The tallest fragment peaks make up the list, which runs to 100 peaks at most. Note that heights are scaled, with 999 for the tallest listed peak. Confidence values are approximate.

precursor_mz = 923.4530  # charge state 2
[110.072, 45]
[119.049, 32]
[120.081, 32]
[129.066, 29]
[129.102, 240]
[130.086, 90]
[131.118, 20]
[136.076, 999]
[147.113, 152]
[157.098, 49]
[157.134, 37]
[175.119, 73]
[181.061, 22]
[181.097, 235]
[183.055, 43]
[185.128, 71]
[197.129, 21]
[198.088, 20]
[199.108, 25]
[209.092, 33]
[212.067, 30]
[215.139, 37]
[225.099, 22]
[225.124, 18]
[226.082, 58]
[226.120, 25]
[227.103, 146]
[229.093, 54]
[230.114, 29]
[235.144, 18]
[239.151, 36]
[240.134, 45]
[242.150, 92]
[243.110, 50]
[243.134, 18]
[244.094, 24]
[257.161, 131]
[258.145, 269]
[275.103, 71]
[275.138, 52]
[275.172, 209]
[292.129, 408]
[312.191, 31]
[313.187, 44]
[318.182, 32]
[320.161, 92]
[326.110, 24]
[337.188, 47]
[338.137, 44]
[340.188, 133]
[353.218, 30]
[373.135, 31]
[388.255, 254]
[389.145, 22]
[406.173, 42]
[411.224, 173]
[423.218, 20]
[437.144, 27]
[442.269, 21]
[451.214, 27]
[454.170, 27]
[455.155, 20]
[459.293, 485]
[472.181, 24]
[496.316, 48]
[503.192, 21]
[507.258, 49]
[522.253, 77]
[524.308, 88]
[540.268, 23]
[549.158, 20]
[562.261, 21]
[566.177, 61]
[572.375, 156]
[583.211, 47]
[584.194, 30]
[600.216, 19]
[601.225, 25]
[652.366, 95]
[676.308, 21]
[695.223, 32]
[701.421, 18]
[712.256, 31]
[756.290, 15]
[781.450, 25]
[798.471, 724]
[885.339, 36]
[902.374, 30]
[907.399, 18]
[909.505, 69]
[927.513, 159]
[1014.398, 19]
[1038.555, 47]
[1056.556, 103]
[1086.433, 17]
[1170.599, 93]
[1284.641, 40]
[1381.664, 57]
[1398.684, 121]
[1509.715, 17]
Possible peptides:
  GVYQNNNEEPEIALQK - high
PTMs: none | Chemical formula: C79H124N22O29 | Theoretical neutral mass: 1844.8905 Da | Mass error: +0.5 ppm | Bond coverage: 14 of 15 | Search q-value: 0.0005 | Precursor neutral mass: 1844.891 Da | Order not fixed by the main ion series: G1-V2
Fragment annotation:
a2: 129.102
y1-NH3: 130.086
immonium Y: 136.076
y1: 147.113
b2: 157.098
internal IA-CO: 157.134
internal IA: 185.128
internal EP-CO: 199.108
internal EP-H2O: 209.092
internal EI-CO: 215.139
internal EI-H2O: 225.124
internal NE-H2O: 226.082
internal EP: 227.103
internal NN: 229.093
internal LQ: 242.150
internal QN: 243.110
internal EI: 243.134
internal NE: 244.094
y2-H2O: 257.161
y2-NH3: 258.145
y2: 275.172
internal YQ: 292.129
internal ALQ: 313.187
b3: 320.161
internal PEI: 340.188
internal NEE: 373.135
y3: 388.255
internal YQN: 406.173
internal PEIA: 411.224
y4-NH3: 442.269
y4: 459.293
internal NNNE: 472.181
internal PEIAL: 524.308
b5: 562.261
y5: 572.375
internal PEIALQ: 652.366
b6: 676.308
y6: 701.421
y7-NH3: 781.450
y7: 798.471
y8-H2O: 909.505
y8: 927.513
y9-H2O: 1038.555
y9: 1056.556
y10: 1170.599
y11: 1284.641
y12-NH3: 1381.664
y12: 1398.684
y13-NH3: 1509.715

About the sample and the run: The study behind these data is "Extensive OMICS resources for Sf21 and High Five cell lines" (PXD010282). Organisms in this study: Spodoptera frugiperda and Trichoplusia ni. Conditions of this sample: strain: Sf21; material: cells; extract: tryptic peptides, high pH reversed-phase prefractionated; method: MaxQuant Andromeda peak list, HCD FTMS. Proteins were proteolysed with trypsin. The software merged each recognised isotope cluster into one peak at charge 1.